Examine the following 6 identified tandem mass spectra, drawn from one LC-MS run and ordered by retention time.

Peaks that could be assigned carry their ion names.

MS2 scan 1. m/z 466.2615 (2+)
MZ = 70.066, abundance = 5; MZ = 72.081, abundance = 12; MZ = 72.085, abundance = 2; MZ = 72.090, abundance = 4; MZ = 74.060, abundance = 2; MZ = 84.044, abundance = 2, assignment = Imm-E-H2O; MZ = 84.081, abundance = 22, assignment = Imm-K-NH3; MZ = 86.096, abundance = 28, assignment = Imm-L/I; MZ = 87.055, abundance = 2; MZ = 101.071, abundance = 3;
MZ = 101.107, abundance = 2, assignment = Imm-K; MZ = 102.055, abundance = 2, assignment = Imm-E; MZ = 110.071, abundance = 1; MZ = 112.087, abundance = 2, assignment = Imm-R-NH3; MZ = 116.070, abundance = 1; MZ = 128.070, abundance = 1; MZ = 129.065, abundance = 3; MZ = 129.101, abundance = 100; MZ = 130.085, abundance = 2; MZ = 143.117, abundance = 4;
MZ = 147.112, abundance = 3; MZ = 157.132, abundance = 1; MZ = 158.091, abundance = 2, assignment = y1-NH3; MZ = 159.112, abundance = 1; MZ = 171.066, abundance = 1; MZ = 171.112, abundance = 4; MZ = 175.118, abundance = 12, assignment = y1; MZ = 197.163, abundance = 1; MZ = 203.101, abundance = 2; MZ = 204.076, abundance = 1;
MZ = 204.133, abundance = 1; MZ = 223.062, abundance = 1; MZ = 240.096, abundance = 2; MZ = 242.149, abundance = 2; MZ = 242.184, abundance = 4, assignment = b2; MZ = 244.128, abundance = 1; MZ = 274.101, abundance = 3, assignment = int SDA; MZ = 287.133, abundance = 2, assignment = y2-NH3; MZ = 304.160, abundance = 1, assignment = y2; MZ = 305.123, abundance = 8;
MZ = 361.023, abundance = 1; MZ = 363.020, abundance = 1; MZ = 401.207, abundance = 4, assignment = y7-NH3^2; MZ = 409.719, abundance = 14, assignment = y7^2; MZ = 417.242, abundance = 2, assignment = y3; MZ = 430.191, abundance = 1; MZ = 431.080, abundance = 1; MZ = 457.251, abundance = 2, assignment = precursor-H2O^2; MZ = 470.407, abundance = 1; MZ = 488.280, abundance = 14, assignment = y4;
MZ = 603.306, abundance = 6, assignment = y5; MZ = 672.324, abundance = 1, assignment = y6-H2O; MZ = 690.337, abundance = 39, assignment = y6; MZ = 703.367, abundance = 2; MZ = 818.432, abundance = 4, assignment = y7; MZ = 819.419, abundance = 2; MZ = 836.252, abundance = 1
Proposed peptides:
1) IKSDALER, probability 0.99
Elemental formula: C39H70N12O14
Error: -5.4 ppm
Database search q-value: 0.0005

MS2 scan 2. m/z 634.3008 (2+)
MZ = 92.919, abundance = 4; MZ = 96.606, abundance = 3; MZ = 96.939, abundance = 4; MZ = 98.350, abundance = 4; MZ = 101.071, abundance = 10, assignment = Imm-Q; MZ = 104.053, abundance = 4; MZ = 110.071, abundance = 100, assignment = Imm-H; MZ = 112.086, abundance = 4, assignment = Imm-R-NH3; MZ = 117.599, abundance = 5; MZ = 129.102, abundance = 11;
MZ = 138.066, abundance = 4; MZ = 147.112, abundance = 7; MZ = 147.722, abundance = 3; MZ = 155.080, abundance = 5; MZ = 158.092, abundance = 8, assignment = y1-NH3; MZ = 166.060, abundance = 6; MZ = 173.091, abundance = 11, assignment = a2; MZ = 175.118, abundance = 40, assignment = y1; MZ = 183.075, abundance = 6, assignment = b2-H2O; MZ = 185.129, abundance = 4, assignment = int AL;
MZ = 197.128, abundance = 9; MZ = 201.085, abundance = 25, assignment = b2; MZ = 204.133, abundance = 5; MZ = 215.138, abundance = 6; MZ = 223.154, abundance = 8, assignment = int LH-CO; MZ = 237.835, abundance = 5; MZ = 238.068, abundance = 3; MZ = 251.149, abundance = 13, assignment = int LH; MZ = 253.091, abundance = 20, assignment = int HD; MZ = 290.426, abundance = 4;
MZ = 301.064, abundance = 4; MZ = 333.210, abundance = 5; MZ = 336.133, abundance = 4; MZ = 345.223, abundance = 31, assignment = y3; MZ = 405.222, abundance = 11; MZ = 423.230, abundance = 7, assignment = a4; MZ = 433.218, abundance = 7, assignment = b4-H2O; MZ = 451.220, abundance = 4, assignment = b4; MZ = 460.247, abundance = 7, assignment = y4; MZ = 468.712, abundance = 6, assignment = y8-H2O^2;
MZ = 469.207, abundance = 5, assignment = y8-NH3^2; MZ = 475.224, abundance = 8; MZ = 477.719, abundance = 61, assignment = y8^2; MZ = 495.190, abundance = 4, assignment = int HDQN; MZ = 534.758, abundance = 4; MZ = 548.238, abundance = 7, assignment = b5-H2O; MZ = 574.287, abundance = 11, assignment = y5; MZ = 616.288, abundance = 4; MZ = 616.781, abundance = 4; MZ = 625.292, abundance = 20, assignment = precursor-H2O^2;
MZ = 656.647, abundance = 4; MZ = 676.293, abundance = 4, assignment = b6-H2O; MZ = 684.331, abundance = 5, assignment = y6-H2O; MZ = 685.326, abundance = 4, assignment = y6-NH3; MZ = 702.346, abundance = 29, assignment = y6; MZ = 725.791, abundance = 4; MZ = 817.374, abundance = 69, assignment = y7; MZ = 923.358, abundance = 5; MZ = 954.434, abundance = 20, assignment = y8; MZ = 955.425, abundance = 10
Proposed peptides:
1) EALHDQNDAVR, probability 0.99
Elemental formula: C51H82N18O20
Error: -6.5 ppm
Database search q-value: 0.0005

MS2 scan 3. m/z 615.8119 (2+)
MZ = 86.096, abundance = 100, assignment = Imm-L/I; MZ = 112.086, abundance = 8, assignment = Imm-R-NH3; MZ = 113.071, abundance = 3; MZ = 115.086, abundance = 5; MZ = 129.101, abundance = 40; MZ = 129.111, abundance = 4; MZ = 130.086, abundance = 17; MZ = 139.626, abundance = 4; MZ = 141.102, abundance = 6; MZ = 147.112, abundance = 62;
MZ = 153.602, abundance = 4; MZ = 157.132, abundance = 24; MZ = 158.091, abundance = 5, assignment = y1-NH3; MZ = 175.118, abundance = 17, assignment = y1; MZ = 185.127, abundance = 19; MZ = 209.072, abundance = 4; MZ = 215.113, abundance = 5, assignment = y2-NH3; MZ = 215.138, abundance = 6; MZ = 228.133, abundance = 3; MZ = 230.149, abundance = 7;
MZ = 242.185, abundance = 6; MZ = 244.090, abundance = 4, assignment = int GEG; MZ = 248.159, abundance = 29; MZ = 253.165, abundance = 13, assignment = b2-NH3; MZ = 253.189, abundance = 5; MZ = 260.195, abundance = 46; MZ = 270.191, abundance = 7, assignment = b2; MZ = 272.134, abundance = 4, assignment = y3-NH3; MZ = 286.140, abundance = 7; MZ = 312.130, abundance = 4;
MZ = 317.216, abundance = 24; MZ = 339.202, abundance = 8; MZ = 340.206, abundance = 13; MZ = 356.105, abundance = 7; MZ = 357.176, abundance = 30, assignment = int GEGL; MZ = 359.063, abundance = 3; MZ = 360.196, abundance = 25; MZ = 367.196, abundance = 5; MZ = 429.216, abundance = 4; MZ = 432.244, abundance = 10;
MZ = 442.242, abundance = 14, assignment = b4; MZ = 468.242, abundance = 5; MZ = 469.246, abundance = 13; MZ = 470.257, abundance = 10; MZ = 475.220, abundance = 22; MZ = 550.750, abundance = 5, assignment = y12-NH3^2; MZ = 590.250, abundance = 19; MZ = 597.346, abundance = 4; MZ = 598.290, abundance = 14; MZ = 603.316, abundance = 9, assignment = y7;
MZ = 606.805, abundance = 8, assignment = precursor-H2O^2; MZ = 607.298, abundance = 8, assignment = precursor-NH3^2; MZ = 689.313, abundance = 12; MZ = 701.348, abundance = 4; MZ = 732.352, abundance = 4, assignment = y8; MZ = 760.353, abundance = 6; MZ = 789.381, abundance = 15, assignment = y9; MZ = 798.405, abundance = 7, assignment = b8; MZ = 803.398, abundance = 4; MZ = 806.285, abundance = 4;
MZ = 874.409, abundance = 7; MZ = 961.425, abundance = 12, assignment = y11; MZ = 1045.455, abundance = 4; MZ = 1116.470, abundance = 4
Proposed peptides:
1) LRGDGEGLSGGGR, probability 0.99
Elemental formula: C48H83N19O19
Error: -1.6 ppm
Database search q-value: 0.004

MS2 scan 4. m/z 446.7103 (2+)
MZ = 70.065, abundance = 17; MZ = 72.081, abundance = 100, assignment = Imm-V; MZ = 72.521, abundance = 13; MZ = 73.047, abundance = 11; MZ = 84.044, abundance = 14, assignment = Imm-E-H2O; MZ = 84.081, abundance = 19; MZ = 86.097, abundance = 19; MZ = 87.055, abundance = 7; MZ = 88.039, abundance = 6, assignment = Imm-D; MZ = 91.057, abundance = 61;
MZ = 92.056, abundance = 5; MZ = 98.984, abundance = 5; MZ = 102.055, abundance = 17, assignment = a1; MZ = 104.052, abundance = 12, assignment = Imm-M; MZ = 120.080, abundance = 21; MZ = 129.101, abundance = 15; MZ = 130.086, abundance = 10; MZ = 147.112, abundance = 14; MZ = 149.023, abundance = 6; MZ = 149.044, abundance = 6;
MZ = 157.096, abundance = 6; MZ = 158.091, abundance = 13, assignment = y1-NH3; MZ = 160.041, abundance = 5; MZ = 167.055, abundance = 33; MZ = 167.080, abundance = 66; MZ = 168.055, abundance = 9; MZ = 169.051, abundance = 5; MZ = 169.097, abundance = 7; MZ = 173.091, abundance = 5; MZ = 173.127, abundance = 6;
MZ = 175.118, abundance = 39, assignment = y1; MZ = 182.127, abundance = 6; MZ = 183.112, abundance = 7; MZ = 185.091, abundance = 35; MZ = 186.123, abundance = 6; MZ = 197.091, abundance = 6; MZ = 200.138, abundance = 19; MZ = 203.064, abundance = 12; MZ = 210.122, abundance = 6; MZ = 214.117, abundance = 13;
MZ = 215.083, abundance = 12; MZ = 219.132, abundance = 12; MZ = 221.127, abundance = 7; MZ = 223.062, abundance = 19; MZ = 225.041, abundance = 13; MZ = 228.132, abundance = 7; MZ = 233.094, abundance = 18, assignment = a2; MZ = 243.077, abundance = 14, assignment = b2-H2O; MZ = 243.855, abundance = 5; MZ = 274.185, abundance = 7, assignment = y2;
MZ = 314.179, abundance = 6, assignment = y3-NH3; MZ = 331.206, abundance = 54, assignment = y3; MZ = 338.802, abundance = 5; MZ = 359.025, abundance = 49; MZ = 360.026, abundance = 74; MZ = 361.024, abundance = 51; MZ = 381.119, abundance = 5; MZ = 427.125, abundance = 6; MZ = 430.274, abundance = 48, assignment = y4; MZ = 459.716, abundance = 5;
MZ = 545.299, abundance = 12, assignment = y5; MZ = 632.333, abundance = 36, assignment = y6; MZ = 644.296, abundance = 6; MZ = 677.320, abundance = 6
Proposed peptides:
1) EMSDVGVR, probability 0.99
Elemental formula: C35H61N11O14S
Error: -6.7 ppm
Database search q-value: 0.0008

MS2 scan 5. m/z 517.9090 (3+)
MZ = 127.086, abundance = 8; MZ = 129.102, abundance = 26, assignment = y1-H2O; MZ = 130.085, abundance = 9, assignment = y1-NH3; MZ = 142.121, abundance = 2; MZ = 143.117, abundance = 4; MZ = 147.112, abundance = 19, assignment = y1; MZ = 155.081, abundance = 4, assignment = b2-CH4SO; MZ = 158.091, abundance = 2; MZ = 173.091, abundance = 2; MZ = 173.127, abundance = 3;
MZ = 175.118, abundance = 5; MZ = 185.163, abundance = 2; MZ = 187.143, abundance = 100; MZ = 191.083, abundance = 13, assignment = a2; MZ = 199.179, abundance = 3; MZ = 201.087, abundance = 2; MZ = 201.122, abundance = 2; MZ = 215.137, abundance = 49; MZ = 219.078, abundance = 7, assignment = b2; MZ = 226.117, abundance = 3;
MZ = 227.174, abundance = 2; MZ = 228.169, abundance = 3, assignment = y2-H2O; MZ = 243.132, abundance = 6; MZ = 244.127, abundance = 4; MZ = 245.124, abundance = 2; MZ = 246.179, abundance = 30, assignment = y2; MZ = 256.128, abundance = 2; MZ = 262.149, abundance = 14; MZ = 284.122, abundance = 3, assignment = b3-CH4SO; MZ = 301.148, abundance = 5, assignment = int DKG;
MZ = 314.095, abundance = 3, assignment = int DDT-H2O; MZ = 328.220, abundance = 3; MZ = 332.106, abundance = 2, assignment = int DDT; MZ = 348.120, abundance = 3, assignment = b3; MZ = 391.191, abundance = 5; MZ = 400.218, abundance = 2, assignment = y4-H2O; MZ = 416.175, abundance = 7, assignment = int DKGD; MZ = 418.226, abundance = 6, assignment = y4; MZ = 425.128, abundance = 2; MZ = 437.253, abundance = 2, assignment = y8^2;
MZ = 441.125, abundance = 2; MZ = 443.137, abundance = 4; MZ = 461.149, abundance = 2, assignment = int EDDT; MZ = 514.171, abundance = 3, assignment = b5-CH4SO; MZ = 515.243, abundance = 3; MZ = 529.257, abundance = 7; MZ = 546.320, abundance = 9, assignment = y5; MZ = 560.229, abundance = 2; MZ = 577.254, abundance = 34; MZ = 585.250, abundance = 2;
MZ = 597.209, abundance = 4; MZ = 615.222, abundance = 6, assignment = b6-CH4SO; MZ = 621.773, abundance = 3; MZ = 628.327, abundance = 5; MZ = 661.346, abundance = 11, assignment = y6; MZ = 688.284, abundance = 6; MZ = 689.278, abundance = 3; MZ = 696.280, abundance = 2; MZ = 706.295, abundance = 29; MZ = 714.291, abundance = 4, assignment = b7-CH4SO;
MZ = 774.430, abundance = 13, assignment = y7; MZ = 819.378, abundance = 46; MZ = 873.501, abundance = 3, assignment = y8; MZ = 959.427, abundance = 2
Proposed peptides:
1) M[Oxidation]AEDDTVIDKGDVK, probability 0.99
Elemental formula: C63H106N16O27S
Error: -5.3 ppm
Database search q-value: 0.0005
Probable co-eluting peptide: TLLEGEESR (2+, m/z 517.26): 175.118 [y1], 215.137 [b2], 262.149 [y2], 328.220 [b3], 391.191 [y3], 577.254 [y5], 706.295 [y6], 819.378 [y7]

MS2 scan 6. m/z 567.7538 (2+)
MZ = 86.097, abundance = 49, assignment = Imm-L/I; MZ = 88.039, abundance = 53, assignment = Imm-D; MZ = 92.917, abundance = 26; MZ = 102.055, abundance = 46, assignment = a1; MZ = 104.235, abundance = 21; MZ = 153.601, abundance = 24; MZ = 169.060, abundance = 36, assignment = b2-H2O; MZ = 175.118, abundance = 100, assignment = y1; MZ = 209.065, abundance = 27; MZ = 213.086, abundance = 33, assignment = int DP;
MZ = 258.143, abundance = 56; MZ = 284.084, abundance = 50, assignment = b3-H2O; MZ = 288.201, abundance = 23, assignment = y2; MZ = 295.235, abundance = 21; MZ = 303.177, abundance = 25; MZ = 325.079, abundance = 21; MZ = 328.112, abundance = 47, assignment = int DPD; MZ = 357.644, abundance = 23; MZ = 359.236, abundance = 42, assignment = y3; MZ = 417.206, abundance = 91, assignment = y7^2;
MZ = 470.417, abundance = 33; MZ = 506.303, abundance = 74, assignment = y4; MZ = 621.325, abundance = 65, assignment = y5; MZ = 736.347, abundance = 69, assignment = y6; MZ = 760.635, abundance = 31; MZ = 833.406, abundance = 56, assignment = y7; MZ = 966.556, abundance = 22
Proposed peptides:
1) EGDPDDFAIR, probability 0.99
Elemental formula: C48H71N13O19
Error: -5.2 ppm
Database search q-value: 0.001

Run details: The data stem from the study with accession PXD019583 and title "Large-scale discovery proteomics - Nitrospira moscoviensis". The sample analysed here came from Nitrospira moscoviensis. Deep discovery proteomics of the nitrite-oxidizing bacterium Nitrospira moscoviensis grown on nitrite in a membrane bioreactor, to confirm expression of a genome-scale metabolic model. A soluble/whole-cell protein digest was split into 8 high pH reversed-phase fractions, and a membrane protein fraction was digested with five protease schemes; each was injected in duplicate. Recorded for this sample: run type: fraction series; strain: M-1; genome: NZ_CP011801.1; material: cells; medium: NOB mineral salts medium with nitrite; setting: membrane bioreactor, steady state; extract: soluble protein fraction, high pH reversed-phase fractionated; fraction: high pH fraction 1. Protease used: trypsin. Instrument = Q Exactive.